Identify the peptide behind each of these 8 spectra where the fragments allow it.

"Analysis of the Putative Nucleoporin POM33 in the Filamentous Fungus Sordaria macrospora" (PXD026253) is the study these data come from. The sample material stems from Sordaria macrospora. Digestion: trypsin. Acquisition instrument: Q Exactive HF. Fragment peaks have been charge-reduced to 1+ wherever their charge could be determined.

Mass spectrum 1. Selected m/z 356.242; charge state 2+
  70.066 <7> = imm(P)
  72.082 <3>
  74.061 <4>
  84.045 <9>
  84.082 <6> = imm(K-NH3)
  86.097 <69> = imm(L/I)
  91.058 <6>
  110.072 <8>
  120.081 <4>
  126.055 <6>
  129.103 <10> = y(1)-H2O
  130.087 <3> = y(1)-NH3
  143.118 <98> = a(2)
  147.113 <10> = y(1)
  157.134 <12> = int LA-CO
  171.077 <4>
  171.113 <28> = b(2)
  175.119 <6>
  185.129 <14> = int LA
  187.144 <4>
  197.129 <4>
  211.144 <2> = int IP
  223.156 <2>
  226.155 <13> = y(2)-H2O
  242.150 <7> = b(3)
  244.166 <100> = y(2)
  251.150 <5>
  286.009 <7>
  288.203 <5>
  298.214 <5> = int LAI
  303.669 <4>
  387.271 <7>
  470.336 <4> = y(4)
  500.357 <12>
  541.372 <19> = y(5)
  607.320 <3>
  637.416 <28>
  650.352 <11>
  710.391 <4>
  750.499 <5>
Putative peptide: GLAIIPK
Reliability: very low
Other contenders: none in contention

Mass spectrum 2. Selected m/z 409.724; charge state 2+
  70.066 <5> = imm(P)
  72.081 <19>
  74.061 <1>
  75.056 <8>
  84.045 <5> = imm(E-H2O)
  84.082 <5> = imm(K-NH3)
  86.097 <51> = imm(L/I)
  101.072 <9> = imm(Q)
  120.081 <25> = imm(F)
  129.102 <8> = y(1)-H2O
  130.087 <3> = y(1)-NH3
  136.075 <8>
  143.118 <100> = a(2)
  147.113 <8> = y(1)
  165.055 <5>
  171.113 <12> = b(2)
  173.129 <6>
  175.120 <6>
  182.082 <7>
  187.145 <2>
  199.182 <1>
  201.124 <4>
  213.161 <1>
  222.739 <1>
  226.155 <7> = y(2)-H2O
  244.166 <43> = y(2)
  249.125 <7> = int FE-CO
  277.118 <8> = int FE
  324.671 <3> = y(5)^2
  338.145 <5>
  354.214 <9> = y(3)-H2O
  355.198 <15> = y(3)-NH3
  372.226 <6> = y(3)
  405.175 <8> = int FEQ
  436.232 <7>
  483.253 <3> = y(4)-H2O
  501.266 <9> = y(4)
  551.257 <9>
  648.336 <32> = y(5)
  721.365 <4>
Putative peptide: GIFEQPK
Reliability: fairly high
Other contenders: none in contention
Mods: none; Share of listed intensity explained: 80%; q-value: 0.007; Protein's organism: Sordaria macrospora

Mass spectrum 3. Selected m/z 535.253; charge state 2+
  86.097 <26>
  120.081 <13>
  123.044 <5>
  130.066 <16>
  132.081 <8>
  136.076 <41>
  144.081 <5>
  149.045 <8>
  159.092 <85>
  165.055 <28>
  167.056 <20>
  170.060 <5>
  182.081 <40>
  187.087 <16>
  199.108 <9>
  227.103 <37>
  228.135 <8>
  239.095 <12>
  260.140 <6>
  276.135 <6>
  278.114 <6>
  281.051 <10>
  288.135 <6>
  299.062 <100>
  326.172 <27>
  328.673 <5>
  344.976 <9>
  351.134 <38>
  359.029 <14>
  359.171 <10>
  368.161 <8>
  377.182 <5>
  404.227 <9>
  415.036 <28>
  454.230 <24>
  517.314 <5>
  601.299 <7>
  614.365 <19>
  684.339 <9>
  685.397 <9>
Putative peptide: none found

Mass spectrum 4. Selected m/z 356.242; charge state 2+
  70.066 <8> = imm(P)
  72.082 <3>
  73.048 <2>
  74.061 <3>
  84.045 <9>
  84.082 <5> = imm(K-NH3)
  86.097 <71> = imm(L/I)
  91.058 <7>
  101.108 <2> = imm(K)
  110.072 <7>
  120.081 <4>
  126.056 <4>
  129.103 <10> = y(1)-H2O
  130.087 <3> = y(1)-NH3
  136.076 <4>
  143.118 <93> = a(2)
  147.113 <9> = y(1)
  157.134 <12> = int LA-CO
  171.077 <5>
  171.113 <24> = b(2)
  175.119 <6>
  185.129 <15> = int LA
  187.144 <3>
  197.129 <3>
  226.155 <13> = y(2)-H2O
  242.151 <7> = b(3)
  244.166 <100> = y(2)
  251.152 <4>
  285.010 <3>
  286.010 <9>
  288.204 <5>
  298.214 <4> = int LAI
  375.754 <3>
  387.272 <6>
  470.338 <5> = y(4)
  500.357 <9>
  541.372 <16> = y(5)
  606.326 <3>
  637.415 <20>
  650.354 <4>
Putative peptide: GLAIIPK
Reliability: low
Other contenders: none in contention

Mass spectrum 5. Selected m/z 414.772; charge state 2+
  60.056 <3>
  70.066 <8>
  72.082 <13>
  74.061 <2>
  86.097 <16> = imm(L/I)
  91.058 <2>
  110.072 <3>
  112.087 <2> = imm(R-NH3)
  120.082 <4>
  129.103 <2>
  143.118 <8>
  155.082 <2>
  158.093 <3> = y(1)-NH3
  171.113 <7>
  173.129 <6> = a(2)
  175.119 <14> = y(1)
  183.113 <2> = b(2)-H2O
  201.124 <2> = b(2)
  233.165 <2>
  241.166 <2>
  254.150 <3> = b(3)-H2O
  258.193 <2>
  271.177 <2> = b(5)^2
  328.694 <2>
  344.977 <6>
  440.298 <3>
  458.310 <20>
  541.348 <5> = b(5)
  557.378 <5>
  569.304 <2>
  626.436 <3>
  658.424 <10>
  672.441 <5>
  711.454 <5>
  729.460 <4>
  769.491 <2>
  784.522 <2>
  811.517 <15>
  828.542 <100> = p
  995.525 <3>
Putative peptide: LSALRIR
Reliability: low
Other contenders: none in contention

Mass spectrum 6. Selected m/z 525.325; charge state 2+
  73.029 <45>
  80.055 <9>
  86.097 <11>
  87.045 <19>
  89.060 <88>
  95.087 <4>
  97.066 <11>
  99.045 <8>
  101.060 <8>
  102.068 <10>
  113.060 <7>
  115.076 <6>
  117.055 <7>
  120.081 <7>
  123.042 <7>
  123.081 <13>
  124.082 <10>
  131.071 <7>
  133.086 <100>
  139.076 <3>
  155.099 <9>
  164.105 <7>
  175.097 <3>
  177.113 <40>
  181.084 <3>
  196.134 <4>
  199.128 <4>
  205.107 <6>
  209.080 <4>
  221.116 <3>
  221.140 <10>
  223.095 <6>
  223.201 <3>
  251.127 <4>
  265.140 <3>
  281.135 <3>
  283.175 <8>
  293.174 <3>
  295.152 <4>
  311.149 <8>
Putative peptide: no peptide assigned

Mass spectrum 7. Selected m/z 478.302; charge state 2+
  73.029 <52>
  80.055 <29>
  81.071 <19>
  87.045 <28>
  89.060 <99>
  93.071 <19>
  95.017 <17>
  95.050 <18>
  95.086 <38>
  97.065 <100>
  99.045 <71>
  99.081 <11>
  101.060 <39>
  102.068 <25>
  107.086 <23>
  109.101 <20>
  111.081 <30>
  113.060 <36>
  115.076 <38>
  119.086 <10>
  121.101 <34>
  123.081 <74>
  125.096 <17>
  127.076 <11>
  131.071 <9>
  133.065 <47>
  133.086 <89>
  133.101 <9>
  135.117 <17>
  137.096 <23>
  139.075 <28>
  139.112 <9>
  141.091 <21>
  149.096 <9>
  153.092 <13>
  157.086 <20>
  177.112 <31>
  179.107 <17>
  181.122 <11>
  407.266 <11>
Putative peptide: unknown

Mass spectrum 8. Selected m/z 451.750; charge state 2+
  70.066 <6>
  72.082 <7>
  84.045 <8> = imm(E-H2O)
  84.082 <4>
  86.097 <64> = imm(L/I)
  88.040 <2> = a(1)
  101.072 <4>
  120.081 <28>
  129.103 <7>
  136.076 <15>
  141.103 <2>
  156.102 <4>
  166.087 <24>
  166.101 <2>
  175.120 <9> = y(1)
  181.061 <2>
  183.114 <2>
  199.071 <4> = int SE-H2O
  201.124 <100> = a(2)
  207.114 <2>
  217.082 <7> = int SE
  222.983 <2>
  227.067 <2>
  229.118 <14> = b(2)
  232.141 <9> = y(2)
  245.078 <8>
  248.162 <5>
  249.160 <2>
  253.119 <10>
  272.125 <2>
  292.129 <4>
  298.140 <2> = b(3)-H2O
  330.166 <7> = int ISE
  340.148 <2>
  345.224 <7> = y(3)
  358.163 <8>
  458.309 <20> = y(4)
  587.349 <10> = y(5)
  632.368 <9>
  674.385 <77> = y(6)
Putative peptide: DISELLGR
Reliability: fairly high
Other contenders: none in contention
Mods: none; Share of listed intensity explained: 67%; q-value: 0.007; Protein's organism: Sordaria macrospora